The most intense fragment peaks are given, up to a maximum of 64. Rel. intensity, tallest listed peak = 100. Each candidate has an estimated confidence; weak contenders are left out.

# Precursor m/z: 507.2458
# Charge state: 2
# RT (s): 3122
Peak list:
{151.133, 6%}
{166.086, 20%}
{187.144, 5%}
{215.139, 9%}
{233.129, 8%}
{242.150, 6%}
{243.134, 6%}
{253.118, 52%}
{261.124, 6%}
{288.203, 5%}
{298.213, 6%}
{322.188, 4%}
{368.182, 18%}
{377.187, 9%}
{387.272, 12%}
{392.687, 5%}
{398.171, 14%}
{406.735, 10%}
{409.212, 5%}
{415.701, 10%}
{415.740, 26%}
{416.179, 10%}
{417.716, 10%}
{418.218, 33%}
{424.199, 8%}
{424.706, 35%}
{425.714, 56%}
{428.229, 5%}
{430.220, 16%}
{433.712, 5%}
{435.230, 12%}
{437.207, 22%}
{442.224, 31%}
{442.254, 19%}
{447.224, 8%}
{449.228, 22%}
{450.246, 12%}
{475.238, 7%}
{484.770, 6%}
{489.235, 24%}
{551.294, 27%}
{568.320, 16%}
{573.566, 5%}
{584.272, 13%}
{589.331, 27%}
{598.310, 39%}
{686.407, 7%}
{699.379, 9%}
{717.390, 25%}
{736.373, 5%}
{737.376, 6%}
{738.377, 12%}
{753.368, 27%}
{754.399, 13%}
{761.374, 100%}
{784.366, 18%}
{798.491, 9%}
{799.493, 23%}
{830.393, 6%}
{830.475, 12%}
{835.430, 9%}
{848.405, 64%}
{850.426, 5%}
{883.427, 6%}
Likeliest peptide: RWSPAYSF - firm
Explained intensity: 36%
Bond coverage: 4 of 7
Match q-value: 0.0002
Protein: Diacylglycerol lipase-beta (DAGLB, Q8NCG7)
Species: Homo sapiens
Observed mass: 1012.477 Da
Residues the ladder does not order: R1-S3, P4-A5
Assignments:
166.086 y1
253.118 y2
398.171 y3-H2O
415.701 b7-H2O²⁺
416.179 y3
424.706 b7²⁺
430.220 b3
584.272 y5
598.310 b5
761.374 b6
830.393 b7-H2O
848.405 b7

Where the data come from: The sample was taken from Homo sapiens. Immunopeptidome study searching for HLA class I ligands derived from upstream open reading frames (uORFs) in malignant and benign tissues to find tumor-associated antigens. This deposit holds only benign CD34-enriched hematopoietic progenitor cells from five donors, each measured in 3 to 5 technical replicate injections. Sample details: material: CD34-enriched hematopoietic progenitor cells from mobilized blood; clinical group: benign (no hematological malignancy); extract: HLA class I peptides (W6/32 immunoaffinity); method: nano-LC-MS/MS, Orbitrap Fusion Lumos, CID, positive. These are peptides measured without any protease digest. The method of fragmentation was CID.